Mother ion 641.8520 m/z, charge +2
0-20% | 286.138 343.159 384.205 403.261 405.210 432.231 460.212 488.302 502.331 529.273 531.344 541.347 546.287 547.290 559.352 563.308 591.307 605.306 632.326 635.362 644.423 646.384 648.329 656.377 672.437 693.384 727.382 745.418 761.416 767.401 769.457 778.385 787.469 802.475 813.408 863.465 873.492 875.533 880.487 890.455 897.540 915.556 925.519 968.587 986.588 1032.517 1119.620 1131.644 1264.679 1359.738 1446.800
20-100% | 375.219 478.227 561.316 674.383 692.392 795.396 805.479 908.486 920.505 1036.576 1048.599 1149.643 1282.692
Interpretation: YAKDIGFIKLD
Confidence: 0.99
Close rivals: nothing close
Mods: none; Chemical formula: C61H95N13O17; Mass error: -5.8 ppm; Intensity explained: 75%; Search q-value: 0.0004; Protein: Small ribosomal subunit protein uS14 (RPS29, P62273); Protein positions: 46-56; Order not fixed by the main ion series: none
Fragment annotation: 286.138 (int. DIG) | 375.219 (y3) | 460.212 (b4-H2O) | 478.227 (b4) | 488.302 (y4) | 502.331 (int. FIKL) | 563.308 (a5) | 591.307 (b5) | 635.362 (y5) | 648.329 (b6) | 674.383 (y6-H2O) | 692.392 (y6) | 693.384 (y6 isotope) | 767.401 (a7) | 778.385 (b7-NH3) | 787.469 (y7-H2O) | 795.396 (b7) | 805.479 (y7) | 880.487 (a8) | 890.455 (b8-H2O) | 908.486 (b8) | 920.505 (y8) | 1036.576 (b9) | 1048.599 (y9) | 1119.620 (y10) | 1131.644 (b10-H2O) | 1149.643 (b10) | 1282.692 (precursor)

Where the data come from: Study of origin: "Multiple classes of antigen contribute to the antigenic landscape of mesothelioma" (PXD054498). This sample is of Homo sapiens origin. Protease digestion: not performed. Instrument = Bruker Daltonics timsTOF series.